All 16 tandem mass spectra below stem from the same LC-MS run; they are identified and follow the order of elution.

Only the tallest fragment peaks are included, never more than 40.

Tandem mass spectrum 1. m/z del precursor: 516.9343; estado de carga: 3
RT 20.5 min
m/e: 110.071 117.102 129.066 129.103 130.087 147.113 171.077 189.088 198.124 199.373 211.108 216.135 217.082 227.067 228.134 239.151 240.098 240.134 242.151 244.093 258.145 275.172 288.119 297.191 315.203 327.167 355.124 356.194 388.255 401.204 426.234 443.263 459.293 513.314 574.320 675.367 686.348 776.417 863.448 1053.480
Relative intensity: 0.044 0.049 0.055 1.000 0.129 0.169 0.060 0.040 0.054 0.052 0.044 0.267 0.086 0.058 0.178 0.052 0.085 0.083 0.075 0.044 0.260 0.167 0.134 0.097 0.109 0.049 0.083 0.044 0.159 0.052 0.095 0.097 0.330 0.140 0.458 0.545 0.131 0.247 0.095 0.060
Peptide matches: {"SKVQQDSTTDALQK": "confident"}
Error: +1.3 ppm; Matched intensity: 86%; Backbone bonds with an ion: 11 of 13
Annotated peaks:
y1-H2O 129.103
y6 675.367
y5 574.320
y4 459.293
b2 216.135
y2-NH3 258.145
y7 776.417
internal VQ 228.134
y1 147.113
y2 275.172
y3 388.255
internal TDA 288.119
b6 686.348
y1-NH3 130.087
b3 315.203
b3-H2O 297.191
b4 443.263
y8 863.448
b4-NH3 426.234
internal TD 217.082
internal LQ 242.151
internal ST-H2O 171.077
b2-H2O 198.124
internal TDAL 401.204
internal VQQ 356.194
internal QD 244.093
internal ST 189.088

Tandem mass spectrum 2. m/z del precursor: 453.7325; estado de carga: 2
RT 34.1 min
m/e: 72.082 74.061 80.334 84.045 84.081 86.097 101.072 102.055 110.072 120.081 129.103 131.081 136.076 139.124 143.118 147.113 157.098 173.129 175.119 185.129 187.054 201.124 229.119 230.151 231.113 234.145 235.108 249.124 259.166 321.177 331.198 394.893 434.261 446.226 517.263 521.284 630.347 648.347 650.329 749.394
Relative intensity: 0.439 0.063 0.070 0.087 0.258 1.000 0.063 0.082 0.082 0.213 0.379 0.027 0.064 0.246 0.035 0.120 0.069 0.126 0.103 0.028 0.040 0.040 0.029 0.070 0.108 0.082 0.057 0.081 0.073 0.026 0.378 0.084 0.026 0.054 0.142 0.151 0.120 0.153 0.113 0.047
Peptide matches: {"EFLADPSK": "confident"}
Error: +1.1 ppm; Matched intensity: 56%; Backbone bonds with an ion: 6 of 7
Annotated peaks:
imm L/I 86.097
y1-H2O 129.103
y3 331.198
imm K-NH3 84.081
imm F 120.081
y5 517.263
y1 147.113
y6 630.347
imm E-H2O 84.045
a1 102.055
y2 234.145
a2 249.124
y4 446.226
internal LA 185.129

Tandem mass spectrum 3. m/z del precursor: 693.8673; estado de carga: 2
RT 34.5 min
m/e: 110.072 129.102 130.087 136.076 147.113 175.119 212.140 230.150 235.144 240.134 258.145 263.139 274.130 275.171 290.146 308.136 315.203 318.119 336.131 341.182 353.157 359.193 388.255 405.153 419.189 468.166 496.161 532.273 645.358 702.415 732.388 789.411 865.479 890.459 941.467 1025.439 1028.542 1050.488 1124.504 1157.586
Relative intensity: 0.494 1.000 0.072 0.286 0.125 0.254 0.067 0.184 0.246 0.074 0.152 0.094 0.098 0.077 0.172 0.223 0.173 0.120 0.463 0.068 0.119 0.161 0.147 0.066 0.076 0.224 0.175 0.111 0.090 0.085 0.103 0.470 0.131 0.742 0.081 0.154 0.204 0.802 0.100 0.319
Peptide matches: {"TKEYYNSILQK": "confident"}
Error: +0.7 ppm; Matched intensity: 35%; Backbone bonds with an ion: 7 of 10
Annotated peaks:
y1-H2O 129.102
y9 1157.586
imm Y 136.076
y8 1028.542
b2 230.150
b3 359.193
y2-NH3 258.145
y3 388.255
y7 865.479
y1 147.113
y6 702.415
y2 275.171
y1-NH3 130.087
b3-H2O 341.182
b2-H2O 212.140

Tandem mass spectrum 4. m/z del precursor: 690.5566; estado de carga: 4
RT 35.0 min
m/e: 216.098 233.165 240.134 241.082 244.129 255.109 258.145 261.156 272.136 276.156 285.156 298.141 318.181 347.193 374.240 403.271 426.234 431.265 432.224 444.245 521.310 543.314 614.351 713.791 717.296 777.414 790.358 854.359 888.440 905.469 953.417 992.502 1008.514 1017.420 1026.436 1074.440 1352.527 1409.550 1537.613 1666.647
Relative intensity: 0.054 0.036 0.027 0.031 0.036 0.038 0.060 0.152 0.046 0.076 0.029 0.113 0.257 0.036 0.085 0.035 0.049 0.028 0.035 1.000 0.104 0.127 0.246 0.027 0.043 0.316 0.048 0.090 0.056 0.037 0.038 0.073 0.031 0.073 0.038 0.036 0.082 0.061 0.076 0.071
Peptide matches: {"DRPGGSM(ox)HYGYDGQETSQYAVPAEK": "confident"}
Error: +1.6 ppm; Matched intensity: 76%; Backbone bonds with an ion: 17 of 24
Annotated peaks:
y4 444.245
y7 777.414
y6 614.351
y5 543.314
internal PAE 298.141
b8 854.359
b12 1352.527
b14 1537.613
y2 276.156
y9 992.502
b9 1017.420
b15 1666.647
b13 1409.550
y2-H2O 258.145
y8-NH3 888.440
internal SQ 216.098
y4-H2O 426.234
b8-CH4SO 790.358
b2 272.136
b7 717.296
y17²⁺ 953.417
b2-NH3 255.109
y8 905.469
y3 347.193
b10 1074.440

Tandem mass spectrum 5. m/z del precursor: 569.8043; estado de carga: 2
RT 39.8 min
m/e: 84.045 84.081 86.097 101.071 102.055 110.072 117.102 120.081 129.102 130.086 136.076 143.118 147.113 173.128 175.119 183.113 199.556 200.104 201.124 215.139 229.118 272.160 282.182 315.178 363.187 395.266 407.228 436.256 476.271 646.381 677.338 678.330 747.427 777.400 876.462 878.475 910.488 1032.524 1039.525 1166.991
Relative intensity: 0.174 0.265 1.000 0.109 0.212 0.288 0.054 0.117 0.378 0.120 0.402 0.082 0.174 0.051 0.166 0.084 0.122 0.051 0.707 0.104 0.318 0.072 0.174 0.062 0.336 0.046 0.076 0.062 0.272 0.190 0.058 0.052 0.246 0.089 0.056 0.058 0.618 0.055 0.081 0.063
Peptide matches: {"VEYTGIISEK": "confident"}
Error: +2.0 ppm; Matched intensity: 74%; Backbone bonds with an ion: 7 of 9
Annotated peaks:
imm L/I 86.097
a2 201.124
y8 910.488
imm Y 136.076
y1-H2O 129.102
y3 363.187
b2 229.118
y4 476.271
imm K-NH3 84.081
y7 747.427
imm E 102.055
y6 646.381
imm E-H2O 84.045
y1 147.113
y1-NH3 130.086
y9 1039.525
internal TGI 272.160
y6-NH3²⁺ 315.178

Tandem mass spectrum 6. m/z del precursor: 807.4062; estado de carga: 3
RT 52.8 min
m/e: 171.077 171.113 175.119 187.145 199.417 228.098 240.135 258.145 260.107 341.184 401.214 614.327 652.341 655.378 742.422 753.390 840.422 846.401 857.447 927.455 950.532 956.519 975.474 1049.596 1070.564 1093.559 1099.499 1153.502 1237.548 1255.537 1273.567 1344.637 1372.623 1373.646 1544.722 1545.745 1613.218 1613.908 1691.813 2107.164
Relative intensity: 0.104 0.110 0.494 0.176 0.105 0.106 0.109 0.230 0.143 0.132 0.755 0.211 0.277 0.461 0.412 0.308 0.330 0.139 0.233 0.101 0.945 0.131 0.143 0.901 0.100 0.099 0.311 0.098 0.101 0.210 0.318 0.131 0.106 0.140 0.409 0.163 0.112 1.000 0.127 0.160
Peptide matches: {"IGSTLSGLFGGGDSTNVDKNVPER": "confident"}
Error: -0.5 ppm; Matched intensity: 38%; Backbone bonds with an ion: 11 of 23
Annotated peaks:
y3 401.214
y1 175.119
y6 742.422
y15 1544.722
y7-NH3 840.422
y7 857.447
b3 258.145
y5 614.327
b17-H2O 1545.745
y16²⁺ 846.401
b4-H2O 341.184
y8 956.519
y16 1691.813
b2 171.113
b3-H2O 240.135
y9 1070.564

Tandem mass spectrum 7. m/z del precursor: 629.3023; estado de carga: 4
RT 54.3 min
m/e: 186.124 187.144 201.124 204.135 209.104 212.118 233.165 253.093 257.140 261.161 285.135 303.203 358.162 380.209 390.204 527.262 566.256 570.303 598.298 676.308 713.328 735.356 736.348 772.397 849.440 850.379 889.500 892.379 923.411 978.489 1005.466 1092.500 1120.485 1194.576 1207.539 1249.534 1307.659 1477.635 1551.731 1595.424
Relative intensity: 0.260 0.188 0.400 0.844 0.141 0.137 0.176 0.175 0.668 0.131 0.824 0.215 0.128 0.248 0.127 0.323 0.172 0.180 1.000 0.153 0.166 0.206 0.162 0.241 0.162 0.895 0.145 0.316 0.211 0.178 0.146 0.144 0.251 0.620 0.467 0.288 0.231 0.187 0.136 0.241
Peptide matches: {"HFLEAHDLEDISEERFNEVGK": "confident"}
Error: -0.9 ppm; Matched intensity: 71%; Backbone bonds with an ion: 10 of 20
Annotated peaks:
b5 598.298
b7 850.379
y2 204.135
b2 285.135
a2 257.140
y10 1194.576
b10 1207.539
internal IS 201.124
b4 527.262
y2-H2O 186.124
b3-H2O 380.209
y11 1307.659
y3 303.203
b6 735.356
a5 570.303
internal FL-CO 233.165
internal HD 253.093
internal AH 209.104
y13 1551.731
internal FL 261.161
internal DLE 358.162
internal FLE 390.204

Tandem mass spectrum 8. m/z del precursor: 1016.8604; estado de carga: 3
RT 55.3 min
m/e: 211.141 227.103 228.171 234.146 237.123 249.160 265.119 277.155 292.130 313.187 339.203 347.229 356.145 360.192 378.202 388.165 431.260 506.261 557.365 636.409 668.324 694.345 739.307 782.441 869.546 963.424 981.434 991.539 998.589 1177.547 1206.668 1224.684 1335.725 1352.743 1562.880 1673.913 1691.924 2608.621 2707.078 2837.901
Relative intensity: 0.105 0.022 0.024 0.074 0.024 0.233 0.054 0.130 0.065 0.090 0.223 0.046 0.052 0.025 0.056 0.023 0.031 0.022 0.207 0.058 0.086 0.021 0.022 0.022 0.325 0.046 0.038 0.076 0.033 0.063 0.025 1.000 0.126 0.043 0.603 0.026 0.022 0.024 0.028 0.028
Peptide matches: {"IYTSC(cam)NLELTYQPIQPEEPSKPIISK": "probable"}
Error: +2.2 ppm; Matched intensity: 91%; Backbone bonds with an ion: 12 of 25
Annotated peaks:
y11 1224.684
y14 1562.880
y8 869.546
a2 249.160
internal QPI 339.203
y5 557.365
b2 277.155
y12-NH3 1335.725
internal PSK 313.187
internal PEEPSK 668.324
y2 234.146
internal YQ 292.130
b10-H2O 1177.547
internal PSKPII 636.409
b3 378.202
internal YT 265.119
internal PEE 356.145
y3 347.229
b8-H2O 963.424
y12 1352.743
b8 981.434
y9 998.589
y15-NH3 1673.913
y11-H2O 1206.668
b3-H2O 360.192
internal YT-CO 237.123
internal C(cam)NL 388.165
internal LTYQ 506.261
internal PE 227.103
b6 739.307
internal PIQPEE 694.345

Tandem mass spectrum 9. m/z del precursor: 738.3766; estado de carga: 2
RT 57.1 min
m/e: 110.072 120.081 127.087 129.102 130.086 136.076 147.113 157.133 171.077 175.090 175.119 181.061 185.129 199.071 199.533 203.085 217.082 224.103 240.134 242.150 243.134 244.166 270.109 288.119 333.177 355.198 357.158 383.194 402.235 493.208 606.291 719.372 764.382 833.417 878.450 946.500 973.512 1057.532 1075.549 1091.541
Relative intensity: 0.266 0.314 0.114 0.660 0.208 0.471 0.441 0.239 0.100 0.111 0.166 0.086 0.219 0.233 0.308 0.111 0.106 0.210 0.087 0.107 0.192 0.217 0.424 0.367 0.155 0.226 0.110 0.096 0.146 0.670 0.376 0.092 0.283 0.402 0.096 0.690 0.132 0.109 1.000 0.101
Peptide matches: {"ESAIELNLLC(cam)GEK": "confident"}
Error: +3.3 ppm; Matched intensity: 64%; Backbone bonds with an ion: 10 of 12
Annotated peaks:
y9 1075.549
y8 946.500
y4 493.208
y1-H2O 129.102
y1 147.113
b3-H2O 270.109
y7 833.417
y5 606.291
b3 288.119
internal AI-CO 157.133
b2-H2O 199.071
internal AI 185.129
y1-NH3 130.086
internal IE 243.134
y3 333.177
y9-H2O 1057.532
b2 217.082
b4-H2O 383.194
y6 719.372

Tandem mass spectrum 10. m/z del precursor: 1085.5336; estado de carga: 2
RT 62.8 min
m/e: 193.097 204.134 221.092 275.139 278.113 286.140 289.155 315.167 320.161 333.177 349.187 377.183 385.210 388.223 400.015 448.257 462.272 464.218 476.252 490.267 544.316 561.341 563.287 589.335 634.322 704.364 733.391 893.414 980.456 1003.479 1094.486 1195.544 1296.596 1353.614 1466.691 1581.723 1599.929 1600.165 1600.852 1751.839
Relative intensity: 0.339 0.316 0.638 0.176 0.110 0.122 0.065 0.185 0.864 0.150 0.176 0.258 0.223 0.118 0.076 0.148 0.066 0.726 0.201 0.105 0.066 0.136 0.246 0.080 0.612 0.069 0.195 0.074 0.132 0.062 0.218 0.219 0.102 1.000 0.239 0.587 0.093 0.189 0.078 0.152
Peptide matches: {"YGGVVVQNPSESTFC(cam)IVADK": "probable"}
Error: +5.3 ppm; Matched intensity: 24%; Backbone bonds with an ion: 5 of 19
Annotated peaks:
b2 221.092
a2 193.097
b4 377.183
b5 476.252
y3-H2O 315.167
a4 349.187
y3 333.177
a5 448.257
internal VAD 286.140
b3 278.113

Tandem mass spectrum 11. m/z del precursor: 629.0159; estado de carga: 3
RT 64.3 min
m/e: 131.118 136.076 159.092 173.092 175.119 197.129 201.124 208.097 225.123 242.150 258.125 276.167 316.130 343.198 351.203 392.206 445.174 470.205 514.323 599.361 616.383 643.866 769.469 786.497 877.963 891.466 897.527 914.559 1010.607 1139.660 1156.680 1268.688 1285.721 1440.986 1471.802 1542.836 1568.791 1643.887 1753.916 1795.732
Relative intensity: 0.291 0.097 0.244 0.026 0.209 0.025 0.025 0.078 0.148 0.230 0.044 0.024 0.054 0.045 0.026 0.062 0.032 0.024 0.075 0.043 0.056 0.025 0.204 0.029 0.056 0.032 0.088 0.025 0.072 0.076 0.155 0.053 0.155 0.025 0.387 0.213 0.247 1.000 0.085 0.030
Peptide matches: {"LQTAWEELQGLTALRR": "confident"}
Error: +2.2 ppm; Matched intensity: 77%; Backbone bonds with an ion: 10 of 15
Annotated peaks:
y14 1643.887
y12 1471.802
imm W 159.092
b2 242.150
y13 1542.836
y1 175.119
y7-NH3 769.469
y11 1285.721
y10 1156.680
b2-NH3 225.123
y8-NH3 897.527
y10-NH3 1139.660
y9²⁺ 514.323
y9-NH3 1010.607
y15-NH3²⁺ 877.963
y5 616.383
internal WE 316.130
y11-NH3 1268.688
b3 343.198
internal AW 258.125
y5-NH3 599.361
internal WEE 445.174
y7 786.497
internal TA 173.092
y8 914.559

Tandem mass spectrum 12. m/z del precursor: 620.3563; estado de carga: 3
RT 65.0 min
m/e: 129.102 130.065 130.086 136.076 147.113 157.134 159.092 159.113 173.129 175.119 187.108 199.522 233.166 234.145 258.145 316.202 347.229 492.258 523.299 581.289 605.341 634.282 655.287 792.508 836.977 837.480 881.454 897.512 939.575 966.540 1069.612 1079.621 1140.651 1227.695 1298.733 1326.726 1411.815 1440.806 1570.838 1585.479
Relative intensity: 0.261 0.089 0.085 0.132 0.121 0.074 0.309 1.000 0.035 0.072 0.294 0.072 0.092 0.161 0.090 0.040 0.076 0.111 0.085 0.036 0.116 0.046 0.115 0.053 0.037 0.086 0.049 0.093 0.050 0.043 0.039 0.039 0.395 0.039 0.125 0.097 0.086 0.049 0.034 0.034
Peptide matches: {"SVALQRPILFSNWLSK": "probable"}
Error: +0.3 ppm; Matched intensity: 51%; Backbone bonds with an ion: 6 of 15
Annotated peaks:
a2 159.113
imm W 159.092
b2 187.108
y1-H2O 129.102
y2 234.145
y1 147.113
b3 258.145
y1-NH3 130.086
y3 347.229
y7 881.454
y14²⁺ 836.977

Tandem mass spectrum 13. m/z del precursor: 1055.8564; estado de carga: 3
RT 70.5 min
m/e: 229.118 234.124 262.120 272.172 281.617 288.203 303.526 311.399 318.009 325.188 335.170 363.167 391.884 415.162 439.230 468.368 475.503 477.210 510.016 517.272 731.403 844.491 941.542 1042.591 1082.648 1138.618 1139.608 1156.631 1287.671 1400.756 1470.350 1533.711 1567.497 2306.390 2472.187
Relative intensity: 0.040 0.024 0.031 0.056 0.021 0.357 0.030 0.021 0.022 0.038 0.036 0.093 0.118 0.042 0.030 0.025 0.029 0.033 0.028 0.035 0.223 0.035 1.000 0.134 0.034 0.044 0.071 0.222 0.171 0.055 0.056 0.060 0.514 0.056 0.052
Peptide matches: {"TNFNPNLNSYLKDEDLMNTPITLNDLR": "probable"}
Error: +0.8 ppm; Matched intensity: 70%; Backbone bonds with an ion: 11 of 26
Annotated peaks:
y8 941.542
y2 288.203
y6 731.403
y10 1156.631
y11 1287.671
y9 1042.591
b3 363.167
y10-NH3 1139.608
y12 1400.756
y10-H2O 1138.618
internal DL 229.118
internal PNL 325.188
a3 335.170
y7 844.491
y4 517.272
b4 477.210
internal NF 262.120
internal NPNL 439.230
internal NF-CO 234.124

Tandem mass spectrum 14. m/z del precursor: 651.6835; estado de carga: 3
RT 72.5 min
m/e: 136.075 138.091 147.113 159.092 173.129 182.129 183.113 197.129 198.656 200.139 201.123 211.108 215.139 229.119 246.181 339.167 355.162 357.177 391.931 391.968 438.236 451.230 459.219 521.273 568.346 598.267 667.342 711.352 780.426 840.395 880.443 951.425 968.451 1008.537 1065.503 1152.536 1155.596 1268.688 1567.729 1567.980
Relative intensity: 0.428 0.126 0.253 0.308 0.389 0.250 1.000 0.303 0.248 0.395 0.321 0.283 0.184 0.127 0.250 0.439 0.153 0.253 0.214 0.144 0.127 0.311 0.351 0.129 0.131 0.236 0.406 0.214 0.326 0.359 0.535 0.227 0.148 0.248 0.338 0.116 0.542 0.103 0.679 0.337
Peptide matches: {"QVEVTQLFKDIYNEVK": "probable"}
Error: +1.6 ppm; Matched intensity: 38%; Backbone bonds with an ion: 7 of 15
Annotated peaks:
y9 1155.596
y7 880.443
b3-H2O 339.167
imm Y 136.075
b6-H2O 667.342
a2 200.139
b7-H2O 780.426
b2-NH3 211.108
y1 147.113
b3 357.177
y2 246.181
y8 1008.537
b4-H2O 438.236
y10 1268.688
Apparently also in the isolation window: EINLWFSPQELC(cam)QYK [z=3] - y4 598.267, y5 711.352, y6 840.395, y7 968.451, y8 1065.503, y9 1152.536

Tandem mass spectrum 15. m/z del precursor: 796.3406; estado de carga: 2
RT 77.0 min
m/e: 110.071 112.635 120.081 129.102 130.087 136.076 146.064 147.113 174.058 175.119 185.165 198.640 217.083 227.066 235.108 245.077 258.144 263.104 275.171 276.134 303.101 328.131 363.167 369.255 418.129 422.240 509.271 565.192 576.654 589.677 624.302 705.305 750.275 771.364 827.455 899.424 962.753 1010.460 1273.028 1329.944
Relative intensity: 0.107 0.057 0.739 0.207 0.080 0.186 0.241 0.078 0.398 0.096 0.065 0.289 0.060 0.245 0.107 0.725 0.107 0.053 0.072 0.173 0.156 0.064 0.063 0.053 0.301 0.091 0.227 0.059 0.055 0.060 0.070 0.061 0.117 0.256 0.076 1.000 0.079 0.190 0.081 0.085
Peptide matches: {"(ac)-MEDFQGAFDSFQK": "confident"}
Error: +0.4 ppm; Matched intensity: 80%; Backbone bonds with an ion: 12 of 12
Annotated peaks:
y8 899.424
imm F 120.081
internal ED 245.077
b1 174.058
b3 418.129
y6 771.364
internal ED-H2O 227.066
a1 146.064
y4 509.271
y1-H2O 129.102
y9-NH3 1010.460
internal FQ 276.134
b2 303.101
b6 750.275
internal SF 235.108
y2-NH3 258.144
y3 422.240
y1-NH3 130.087
y1 147.113
y2 275.171
y5 624.302
internal SFQ 363.167
internal ED-CO 217.083
b4 565.192
internal DF 263.104

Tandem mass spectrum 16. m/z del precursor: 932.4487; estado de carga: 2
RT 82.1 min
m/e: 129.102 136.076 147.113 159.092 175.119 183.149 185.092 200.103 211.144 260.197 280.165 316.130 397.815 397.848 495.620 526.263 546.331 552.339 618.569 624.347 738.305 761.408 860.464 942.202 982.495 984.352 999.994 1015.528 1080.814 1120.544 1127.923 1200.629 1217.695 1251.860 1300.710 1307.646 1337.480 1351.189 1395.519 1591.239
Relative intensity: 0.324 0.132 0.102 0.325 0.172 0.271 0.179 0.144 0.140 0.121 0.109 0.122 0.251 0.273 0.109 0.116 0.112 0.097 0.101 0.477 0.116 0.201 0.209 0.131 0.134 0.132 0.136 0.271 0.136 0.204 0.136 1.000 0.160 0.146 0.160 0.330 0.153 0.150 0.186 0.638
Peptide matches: {"EMSPLWEMVSEGIDIK": "probable"}
Error: +1.8 ppm; Matched intensity: 18%; Backbone bonds with an ion: 5 of 15
Annotated peaks:
imm W 159.092
y1-H2O 129.102
y8 860.464
y10 1120.544
y7 761.408
y2 260.197
y1 147.113

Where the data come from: Source species: Schistosoma mansoni. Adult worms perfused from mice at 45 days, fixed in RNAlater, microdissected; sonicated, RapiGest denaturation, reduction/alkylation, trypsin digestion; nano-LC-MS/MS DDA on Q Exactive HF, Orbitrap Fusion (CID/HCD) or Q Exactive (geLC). Proteins were subjected to digestion with trypsin.